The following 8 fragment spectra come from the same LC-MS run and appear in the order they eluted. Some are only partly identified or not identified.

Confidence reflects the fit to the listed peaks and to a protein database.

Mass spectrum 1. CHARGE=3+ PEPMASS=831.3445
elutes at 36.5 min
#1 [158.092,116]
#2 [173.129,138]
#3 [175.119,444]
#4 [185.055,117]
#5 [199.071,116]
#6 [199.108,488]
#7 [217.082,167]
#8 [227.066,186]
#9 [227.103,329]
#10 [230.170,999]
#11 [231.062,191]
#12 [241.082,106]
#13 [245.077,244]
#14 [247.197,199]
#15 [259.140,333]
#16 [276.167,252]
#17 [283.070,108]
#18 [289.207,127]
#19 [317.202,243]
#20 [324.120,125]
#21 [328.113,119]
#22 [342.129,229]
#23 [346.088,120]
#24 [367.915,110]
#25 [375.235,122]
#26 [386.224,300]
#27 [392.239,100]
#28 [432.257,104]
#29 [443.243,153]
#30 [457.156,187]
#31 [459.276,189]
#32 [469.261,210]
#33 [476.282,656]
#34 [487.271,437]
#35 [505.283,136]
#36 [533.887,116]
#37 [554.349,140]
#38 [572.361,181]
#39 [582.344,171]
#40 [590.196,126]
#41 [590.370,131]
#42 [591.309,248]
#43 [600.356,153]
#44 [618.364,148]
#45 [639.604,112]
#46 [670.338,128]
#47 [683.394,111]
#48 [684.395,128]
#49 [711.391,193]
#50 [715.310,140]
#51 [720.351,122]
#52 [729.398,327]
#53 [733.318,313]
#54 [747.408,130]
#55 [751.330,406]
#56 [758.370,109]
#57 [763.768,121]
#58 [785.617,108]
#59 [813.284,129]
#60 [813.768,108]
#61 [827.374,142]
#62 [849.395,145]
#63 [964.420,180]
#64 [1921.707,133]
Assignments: y1 +R at 175.12; y2 +T at 276.17; y3 +V at 375.24; y4 +T at 476.28; y5 +D at 591.31; y6 +E at 720.35; y7 +E at 849.40; y8 +D at 964.42; b1 +[TMT6plex]-S at 317.20; b5 at 827.37; y1-NH3 at 158.09; y2-NH3 at 259.14; b2-H3PO4 at 386.22; b3-H3PO4 at 487.27; b4-H3PO4 at 600.36; b5-H3PO4 at 729.40; a1 at 289.21; internal-PED-H2O at 324.12; internal-PED at 342.13; internal-DDD at 346.09; internal-PEDD at 457.16; cleaved tag at 230.17
Top hit: [TMT6plex]-SS[Phospho]TLEPEDDDEDEEDTVTR with an M+1 precursor, probability 65% / [TMT6plex]-SST[Phospho]LEPEDDDEDEEDTVTR with an M+1 precursor, probability 30%

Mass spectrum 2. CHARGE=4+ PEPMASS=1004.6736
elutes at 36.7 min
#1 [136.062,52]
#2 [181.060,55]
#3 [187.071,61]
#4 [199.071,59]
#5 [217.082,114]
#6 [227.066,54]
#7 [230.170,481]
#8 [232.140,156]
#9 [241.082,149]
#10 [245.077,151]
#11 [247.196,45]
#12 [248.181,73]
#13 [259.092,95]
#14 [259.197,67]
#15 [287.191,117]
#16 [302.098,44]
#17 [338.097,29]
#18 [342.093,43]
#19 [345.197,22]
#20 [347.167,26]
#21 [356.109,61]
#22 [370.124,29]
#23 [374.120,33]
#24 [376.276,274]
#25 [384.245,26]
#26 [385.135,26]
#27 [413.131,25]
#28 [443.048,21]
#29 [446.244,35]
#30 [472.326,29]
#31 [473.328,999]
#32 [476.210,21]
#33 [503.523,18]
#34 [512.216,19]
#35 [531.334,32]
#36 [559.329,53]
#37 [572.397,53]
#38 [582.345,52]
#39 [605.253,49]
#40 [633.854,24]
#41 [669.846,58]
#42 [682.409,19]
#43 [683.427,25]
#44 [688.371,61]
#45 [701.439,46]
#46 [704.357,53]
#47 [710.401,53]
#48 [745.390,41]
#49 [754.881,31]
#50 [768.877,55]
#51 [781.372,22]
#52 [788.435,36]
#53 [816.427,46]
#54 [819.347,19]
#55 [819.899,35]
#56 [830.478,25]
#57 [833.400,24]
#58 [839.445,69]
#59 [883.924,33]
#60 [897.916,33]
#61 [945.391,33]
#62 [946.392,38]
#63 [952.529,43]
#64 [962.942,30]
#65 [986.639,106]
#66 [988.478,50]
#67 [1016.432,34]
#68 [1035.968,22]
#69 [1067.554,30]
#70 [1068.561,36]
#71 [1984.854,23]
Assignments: y1 +K[TMT6plex] at 376.28; y2 +P at 473.33; y3 +V at 572.40; y4 +E at 701.44; y5 +E at 830.48; b1 +[TMT6plex]-G at 287.19; b2 +P at 384.25; b4 +PT at 582.35; b5 +Q at 710.40; b6 +E at 839.45; b7 +L at 952.53; b8 +D at 1067.55; b10++ +RD at 669.85; y4-H2O at 683.43; b11-H3PO4++ at 704.36; b12-H3PO4++ at 768.88; b13-H3PO4++ at 833.40; b14-H3PO4++ at 897.92; a1 at 259.20; a5 at 682.41; internal-GE at 187.07; internal-ED-CO at 217.08; internal-ED-H2O at 227.07; internal-EE-H2O at 241.08; internal-ED at 245.08; internal-EE at 259.09; internal-EDG at 302.10; internal-EED-H2O at 356.11; internal-EED at 374.12; cleaved tag at 230.17; b8 iso1 at 1068.56
Top hit: [TMT6plex]-GPPTQELDRDS[Phospho]EEEEEEDDEDGEDEEEVPK[TMT6plex] with an M+2 precursor, probability 99%
Monoisotopic mass: 4012.6636 Da
Matched intensity: 68%

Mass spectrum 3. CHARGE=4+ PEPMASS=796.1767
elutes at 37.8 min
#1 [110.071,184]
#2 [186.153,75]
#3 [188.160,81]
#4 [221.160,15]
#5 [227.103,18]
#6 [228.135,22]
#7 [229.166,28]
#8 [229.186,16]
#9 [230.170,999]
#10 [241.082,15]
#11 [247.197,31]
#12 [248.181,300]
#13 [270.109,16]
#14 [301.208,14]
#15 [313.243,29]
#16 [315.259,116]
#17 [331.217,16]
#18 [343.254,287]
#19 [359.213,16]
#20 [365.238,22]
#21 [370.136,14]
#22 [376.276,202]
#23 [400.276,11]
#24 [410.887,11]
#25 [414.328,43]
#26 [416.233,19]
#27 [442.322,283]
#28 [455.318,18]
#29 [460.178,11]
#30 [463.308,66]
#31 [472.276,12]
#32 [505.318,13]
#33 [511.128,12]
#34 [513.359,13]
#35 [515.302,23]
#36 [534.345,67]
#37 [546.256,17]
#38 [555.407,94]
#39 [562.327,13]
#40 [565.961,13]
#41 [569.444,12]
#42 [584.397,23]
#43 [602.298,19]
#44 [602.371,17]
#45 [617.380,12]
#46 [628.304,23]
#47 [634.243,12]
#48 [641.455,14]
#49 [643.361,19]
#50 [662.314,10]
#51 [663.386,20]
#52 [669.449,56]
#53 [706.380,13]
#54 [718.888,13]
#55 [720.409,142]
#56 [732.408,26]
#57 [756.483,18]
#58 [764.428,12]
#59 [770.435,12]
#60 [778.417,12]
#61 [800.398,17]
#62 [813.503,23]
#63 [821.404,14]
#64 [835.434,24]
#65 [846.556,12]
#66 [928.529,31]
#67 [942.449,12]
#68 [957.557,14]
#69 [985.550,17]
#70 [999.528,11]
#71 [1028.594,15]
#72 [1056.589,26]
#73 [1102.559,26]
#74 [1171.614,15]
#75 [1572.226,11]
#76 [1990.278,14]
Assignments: y1 +K[TMT6plex] at 376.28; y2 +S at 463.31; y3 +A at 534.35; y4 +E at 663.39; y5 +G at 720.41; b1 +[TMT6plex]-L at 343.25; b2 +V at 442.32; b3 +I at 555.41; b4 +N at 669.45; b5 +S at 756.48; b6 +G at 813.50; b7 +N[Deamidated] at 928.53; b8 +G at 985.55; b9 +A at 1056.59; b13++ at 778.42; a1 at 315.26; a2 at 414.33; a4 at 641.46; a8 at 957.56; a9 at 1028.59; internal-GAV at 228.14; cleaved tag at 230.17
Top hit: [TMT6plex]-LVINSGN[Deamidated]GAVEDRK[TMT6plex]PS[Phospho]GLNGEASK[TMT6plex] with an M+1 precursor, probability 90%
Monoisotopic mass: 3179.6796 Da
Matched intensity: 64%

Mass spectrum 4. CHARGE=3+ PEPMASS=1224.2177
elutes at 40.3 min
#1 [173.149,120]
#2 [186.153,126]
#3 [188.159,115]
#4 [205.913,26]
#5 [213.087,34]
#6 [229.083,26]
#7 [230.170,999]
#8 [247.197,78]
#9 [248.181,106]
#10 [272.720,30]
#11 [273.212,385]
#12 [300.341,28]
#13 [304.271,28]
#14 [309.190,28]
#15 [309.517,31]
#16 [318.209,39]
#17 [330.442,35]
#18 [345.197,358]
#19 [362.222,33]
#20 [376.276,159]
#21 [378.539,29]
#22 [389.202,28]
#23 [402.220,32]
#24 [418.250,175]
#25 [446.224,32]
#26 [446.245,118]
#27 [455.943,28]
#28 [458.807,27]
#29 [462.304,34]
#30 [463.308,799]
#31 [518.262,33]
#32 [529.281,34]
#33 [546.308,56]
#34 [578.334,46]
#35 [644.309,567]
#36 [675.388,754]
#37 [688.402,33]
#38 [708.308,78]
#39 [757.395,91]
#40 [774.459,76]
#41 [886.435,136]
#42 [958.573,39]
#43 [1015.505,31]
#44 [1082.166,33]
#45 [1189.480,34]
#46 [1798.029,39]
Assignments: y1 +K[TMT6plex] at 376.28; y2 +S at 463.31; y3 +D at 578.33; y4 +P at 675.39; y5 +V at 774.46; y7 +AL at 958.57; b1 +[TMT6plex]-D at 345.20; b2 +T at 446.25; b4 +M[Oxidation]D at 708.31; b3-CH4SO at 529.28; b4-CH4SO at 644.31; b5-CH4SO at 757.40; b6-CH4SO at 886.44; a2 at 418.25; internal-PD at 213.09; cleaved tag at 230.17
Top hit: [TMT6plex]-DTM[Oxidation]DLES[Phospho]SSSEEEK[TMT6plex]EDDDDALVPDSK[TMT6plex] with an M+1 precursor, probability 40% / [TMT6plex]-DTM[Oxidation]DLESS[Phospho]SSEEEK[TMT6plex]EDDDDALVPDSK[TMT6plex] with an M+1 precursor, probability 20% / [TMT6plex]-DTM[Oxidation]DLESSS[Phospho]SEEEK[TMT6plex]EDDDDALVPDSK[TMT6plex] with an M+1 precursor, probability 15% / [TMT6plex]-DTM[Oxidation]DLESSSS[Phospho]EEEK[TMT6plex]EDDDDALVPDSK[TMT6plex] with an M+1 precursor, probability 15%

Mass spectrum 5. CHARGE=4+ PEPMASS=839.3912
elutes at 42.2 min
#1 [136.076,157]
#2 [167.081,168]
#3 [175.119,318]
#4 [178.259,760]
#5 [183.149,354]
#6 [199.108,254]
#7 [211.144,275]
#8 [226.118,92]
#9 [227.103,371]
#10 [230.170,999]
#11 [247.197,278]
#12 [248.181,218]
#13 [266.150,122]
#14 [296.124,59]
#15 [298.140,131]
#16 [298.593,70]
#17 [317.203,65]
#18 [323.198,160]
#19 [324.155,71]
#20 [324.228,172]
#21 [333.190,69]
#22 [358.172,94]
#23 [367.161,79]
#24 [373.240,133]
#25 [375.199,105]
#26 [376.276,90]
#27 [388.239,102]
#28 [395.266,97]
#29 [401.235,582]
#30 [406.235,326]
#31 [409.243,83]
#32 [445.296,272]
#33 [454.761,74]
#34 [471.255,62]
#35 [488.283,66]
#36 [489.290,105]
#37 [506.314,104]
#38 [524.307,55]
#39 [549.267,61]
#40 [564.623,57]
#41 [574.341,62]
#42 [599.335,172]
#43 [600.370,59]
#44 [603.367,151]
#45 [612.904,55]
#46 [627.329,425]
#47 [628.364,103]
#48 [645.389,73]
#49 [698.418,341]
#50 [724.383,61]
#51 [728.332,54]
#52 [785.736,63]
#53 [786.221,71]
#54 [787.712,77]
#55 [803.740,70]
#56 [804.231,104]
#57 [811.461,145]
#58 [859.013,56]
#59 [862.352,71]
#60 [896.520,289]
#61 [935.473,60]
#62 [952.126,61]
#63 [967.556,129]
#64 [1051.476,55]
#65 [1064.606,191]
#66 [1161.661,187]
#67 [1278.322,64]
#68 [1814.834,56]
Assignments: y1 +R at 175.12; y3 +AE at 375.20; y4 +L at 488.28; y6 +PL at 698.42; y8 +PT at 896.52; y9 +A at 967.56; y10 +P at 1064.61; y11 +P at 1161.66; b1 +[TMT6plex]-S at 317.20; b2 +A at 388.24; b3 +T at 489.29; b4 +R at 645.39; b4++ at 323.20; y3-NH3 at 358.17; y4-NH3 at 471.26; b4-NH3 at 628.36; b6-H3PO4 at 811.46; b6-H3PO4++ at 406.24; b7-H3PO4++ at 454.76; internal-PPA at 266.15; internal-PEP at 324.16; internal-PLL at 324.23; internal-PLLA at 395.27; internal-PTPL at 409.24; internal-PLLAE at 524.31; cleaved tag at 230.17
Top hit: [TMT6plex]-SATRPS[Phospho]PS[Phospho]PERSS[Phospho]TGPEPPAPTPLLAER, probability 30% / [TMT6plex]-SATRPS[Phospho]PS[Phospho]PERS[Phospho]STGPEPPAPTPLLAER, probability 25% / [TMT6plex]-SATRPS[Phospho]PS[Phospho]PERSST[Phospho]GPEPPAPTPLLAER, probability 20% / [TMT6plex]-SATRPS[Phospho]PSPERS[Phospho]S[Phospho]TGPEPPAPTPLLAER, probability 10%

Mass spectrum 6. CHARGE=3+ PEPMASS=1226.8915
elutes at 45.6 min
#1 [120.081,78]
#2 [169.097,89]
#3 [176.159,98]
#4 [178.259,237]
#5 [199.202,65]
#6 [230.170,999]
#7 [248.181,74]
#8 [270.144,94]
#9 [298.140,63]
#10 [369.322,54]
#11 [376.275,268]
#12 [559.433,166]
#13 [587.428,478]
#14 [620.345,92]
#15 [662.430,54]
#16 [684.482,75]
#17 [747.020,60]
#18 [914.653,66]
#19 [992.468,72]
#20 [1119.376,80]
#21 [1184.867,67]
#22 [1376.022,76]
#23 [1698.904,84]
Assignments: y1 +K[TMT6plex] at 376.28; y3 +ED at 620.35; y6 +NEE at 992.47; b1 +[TMT6plex]-K[TMT6plex] at 587.43; b2 +P at 684.48; a1 at 559.43; internal-PAE at 298.14; immonium F at 120.08; cleaved tag at 230.17
Top hit: [TMT6plex]-K[TMT6plex]PAT[Phospho]PAEDDEDDDIDLFGSDNEEEDK[TMT6plex] with an M+2 precursor, probability 50% / [TMT6plex]-K[TMT6plex]PATPAEDDEDDDIDLFGS[Phospho]DNEEEDK[TMT6plex] with an M+2 precursor, probability 10%

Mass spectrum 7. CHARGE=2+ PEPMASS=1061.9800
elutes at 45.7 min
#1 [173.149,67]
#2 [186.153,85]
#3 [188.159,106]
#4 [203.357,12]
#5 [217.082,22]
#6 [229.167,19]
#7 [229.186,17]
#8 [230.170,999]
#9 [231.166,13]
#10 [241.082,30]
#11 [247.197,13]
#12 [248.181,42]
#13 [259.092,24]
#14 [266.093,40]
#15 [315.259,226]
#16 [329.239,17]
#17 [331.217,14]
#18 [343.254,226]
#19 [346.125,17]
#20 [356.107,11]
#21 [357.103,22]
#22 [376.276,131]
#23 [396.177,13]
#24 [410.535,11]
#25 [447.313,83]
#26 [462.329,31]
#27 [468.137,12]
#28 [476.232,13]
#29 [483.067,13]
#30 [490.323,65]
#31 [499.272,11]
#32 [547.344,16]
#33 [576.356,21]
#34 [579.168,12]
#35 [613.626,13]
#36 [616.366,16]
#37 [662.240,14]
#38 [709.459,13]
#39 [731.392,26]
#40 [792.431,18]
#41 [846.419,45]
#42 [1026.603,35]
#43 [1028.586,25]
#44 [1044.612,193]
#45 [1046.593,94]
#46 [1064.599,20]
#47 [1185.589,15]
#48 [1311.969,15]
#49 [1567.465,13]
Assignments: y1 +K[TMT6plex] at 376.28; y2 +A at 447.31; y3 +E at 576.36; y5 +SE at 792.43; b1 +[TMT6plex]-L at 343.25; b2 +F at 490.32; b3 +G at 547.34; b4-H3PO4 at 616.37; b5-H3PO4 at 731.39; b6-H3PO4 at 846.42; a1 at 315.26; a2 at 462.33; internal-EES at 346.13; cleaved tag at 230.17
Top hit: [TMT6plex]-LFGS[Phospho]DDEEESEEAK[TMT6plex], probability 99%
Monoisotopic mass: 2121.9397 Da
Matched intensity: 64%

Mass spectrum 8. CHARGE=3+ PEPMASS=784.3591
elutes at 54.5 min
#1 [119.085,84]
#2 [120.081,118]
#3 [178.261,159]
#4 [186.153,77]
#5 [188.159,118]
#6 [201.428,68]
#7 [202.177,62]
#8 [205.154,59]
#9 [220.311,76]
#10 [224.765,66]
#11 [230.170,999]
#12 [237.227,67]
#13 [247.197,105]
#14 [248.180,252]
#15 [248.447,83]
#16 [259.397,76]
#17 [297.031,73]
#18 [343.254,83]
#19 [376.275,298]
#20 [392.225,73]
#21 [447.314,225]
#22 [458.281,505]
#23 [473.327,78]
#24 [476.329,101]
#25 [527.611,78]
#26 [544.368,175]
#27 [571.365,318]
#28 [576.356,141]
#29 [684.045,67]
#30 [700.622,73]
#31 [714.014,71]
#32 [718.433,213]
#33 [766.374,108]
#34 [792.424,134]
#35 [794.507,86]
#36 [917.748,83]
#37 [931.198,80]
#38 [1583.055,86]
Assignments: y1 +K[TMT6plex] at 376.28; y2 +A at 447.31; y3 +E at 576.36; y5 +SE at 792.42; b1 +[TMT6plex]-I at 343.25; b2 +D at 458.28; b3 +L at 571.37; b4 +F at 718.43; immonium F at 120.08; cleaved tag at 230.17
Top hit: [TMT6plex]-IDLFGS[Phospho]DDEEESEEAK[TMT6plex], probability 98%
Monoisotopic mass: 2350.0507 Da
Matched intensity: 54%

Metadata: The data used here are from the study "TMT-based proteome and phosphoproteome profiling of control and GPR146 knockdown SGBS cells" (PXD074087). Material from Homo sapiens was analysed. Urea lysis, TCEP/chloroacetamide, Lys-C/trypsin digestion, HLB desalting; TiO2 phosphopeptide enrichment; TMT6plex labelling, pooling, high-pH RP fractionation; nLC1000 with 50 cm EasySpray C18, 70 min gradient, Orbitrap Fusion Lumos DDA positive mode, HCD. Sample conditions: strain: SGBS; material: preadipocyte cells; extract: TiO2-enriched phosphopeptides; multiplexed conditions: control and GPR146 knockdown, 3 replicates each. The protease here was trypsin. Instrument and fragmentation method: Orbitrap Fusion Lumos, HCD.